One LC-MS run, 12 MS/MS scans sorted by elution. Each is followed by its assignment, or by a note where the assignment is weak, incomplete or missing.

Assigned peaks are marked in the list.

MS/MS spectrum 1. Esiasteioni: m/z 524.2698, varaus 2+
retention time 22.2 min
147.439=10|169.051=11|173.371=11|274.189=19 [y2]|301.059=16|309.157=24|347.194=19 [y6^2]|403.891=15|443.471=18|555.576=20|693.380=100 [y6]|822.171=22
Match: [Gln->pyro-Glu]-QGSVPNAHVR (tentative)

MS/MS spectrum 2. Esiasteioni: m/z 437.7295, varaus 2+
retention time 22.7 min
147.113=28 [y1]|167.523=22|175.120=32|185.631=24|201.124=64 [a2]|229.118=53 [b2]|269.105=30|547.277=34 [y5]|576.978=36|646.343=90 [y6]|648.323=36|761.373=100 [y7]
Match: LDVEEAAK (firm)
Error: +0.1 ppm | Intensity explained: 67%

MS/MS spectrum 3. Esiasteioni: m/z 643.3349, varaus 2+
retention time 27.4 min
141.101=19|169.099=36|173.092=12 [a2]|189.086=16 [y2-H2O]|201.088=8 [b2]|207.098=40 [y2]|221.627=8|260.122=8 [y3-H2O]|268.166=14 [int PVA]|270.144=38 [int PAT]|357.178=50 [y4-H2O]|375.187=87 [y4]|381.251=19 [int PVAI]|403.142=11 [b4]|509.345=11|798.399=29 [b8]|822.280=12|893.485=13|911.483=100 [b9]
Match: AEDSKPVAIPATS (good)
Error: -0.7 ppm | Intensity explained: 81%

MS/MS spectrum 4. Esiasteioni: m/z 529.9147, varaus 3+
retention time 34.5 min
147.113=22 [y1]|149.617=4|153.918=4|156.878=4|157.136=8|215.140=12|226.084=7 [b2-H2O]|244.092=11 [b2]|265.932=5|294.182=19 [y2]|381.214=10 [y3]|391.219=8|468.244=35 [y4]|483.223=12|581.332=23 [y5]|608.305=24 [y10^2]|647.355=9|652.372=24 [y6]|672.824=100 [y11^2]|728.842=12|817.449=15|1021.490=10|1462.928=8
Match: DQEDREYAISSFK (firm)
Error: +0.6 ppm | Intensity explained: 71%

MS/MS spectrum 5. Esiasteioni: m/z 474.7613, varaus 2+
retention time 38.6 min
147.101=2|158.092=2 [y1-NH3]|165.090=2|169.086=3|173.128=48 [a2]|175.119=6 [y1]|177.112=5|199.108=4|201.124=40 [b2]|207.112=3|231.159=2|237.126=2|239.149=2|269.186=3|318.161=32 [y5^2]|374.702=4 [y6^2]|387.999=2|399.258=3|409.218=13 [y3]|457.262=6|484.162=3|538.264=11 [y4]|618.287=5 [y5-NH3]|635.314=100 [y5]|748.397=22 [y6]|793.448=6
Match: SLLPESFR (firm)
Error: +0.4 ppm | Intensity explained: 85%

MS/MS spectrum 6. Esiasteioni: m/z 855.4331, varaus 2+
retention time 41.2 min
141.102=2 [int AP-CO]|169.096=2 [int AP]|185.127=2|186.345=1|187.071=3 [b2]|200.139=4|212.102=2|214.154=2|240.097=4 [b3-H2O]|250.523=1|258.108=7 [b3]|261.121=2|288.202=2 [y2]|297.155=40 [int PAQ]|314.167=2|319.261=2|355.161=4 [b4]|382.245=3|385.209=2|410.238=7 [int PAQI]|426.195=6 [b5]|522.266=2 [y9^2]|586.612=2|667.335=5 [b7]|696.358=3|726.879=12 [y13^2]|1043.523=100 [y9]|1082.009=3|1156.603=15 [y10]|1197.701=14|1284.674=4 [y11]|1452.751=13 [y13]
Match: GEAPAQIPTSFGHELR (good)
Error: -1.0 ppm | Intensity explained: 83%

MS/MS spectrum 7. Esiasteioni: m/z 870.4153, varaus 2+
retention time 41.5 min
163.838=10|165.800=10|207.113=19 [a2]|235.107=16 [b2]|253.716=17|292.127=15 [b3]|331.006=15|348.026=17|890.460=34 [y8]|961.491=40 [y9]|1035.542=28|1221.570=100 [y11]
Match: SFGNLMEASNTNDLVK (good)
Error: -2.0 ppm | Intensity explained: 70%

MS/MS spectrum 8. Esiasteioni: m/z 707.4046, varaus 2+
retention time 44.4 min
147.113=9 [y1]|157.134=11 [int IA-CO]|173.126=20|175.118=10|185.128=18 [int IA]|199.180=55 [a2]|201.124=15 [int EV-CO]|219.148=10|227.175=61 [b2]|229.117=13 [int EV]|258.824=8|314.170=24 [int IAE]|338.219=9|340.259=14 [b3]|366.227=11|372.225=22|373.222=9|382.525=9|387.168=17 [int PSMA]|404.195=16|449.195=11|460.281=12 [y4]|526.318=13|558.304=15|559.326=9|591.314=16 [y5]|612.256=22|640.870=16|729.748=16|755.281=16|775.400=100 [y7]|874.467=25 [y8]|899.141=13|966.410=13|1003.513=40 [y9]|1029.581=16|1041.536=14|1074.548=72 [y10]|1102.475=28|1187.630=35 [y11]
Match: ILIAEVPSMAIEK (firm)
Error: -0.2 ppm | Intensity explained: 62%

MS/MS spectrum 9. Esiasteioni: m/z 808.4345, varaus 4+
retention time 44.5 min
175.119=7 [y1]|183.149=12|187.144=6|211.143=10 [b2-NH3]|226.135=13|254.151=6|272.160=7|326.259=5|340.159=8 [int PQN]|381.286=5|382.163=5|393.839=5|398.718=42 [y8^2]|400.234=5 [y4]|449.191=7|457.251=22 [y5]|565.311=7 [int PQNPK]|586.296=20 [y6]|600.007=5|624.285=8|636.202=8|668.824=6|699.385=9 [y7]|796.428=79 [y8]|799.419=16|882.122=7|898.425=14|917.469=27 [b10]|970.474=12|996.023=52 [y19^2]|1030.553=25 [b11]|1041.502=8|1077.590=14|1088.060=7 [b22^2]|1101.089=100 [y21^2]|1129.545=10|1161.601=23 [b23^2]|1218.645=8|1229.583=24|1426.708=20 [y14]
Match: KVAASASSSQLPLPQNPKPSADFLPLEGGPAR (good)
Error: -0.2 ppm | Intensity explained: 69%

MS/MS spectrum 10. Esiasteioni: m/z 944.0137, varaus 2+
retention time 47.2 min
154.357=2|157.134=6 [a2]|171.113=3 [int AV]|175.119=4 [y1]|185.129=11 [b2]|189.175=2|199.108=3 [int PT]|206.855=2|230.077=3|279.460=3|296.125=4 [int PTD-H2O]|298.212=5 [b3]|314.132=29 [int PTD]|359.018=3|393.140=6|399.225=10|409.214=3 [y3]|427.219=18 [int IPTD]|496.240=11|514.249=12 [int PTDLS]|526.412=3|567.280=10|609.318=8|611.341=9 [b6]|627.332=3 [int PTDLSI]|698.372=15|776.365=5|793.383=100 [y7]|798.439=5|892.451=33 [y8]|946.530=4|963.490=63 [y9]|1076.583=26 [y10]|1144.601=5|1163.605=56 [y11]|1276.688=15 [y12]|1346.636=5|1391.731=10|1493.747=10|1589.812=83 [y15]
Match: ALIPTDLSIAVPEGTYAR (firm)
Error: -1.1 ppm | Intensity explained: 80%

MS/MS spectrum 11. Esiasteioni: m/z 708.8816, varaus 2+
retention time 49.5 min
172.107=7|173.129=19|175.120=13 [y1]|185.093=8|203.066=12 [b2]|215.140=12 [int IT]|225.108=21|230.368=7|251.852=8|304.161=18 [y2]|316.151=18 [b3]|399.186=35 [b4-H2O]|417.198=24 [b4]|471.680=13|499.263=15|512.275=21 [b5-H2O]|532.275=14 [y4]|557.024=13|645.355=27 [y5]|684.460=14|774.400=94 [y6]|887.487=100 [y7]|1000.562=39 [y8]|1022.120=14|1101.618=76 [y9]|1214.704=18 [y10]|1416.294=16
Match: SDITLIELVEER (firm)
Error: -1.5 ppm | Intensity explained: 77%

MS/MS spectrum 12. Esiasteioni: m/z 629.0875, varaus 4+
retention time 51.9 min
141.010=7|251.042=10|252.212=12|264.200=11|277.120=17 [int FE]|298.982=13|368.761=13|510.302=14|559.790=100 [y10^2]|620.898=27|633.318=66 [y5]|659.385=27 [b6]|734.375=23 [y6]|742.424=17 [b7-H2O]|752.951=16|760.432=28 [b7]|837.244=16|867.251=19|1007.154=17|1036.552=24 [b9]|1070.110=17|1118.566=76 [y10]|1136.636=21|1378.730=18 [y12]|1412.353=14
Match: KGNLFVTFEVLFPSSLTDDQKK (good)
Error: -0.2 ppm | Intensity explained: 64%

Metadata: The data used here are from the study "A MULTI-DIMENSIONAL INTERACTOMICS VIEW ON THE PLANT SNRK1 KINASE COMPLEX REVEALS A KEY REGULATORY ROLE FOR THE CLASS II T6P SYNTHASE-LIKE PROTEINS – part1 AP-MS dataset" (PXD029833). The sample analysed here came from Arabidopsis thaliana. GSrhino tag affinity purification on IgG magnetic beads from total protein extracts (some with DSP cross-linking or digitonin, or TAP), on-bead or in-solution Trypsin/Lys-C digestion, label-free LC-MS/MS on LTQ Orbitrap Velos or Q Exactive. Peptides were produced with trypsin as the protease.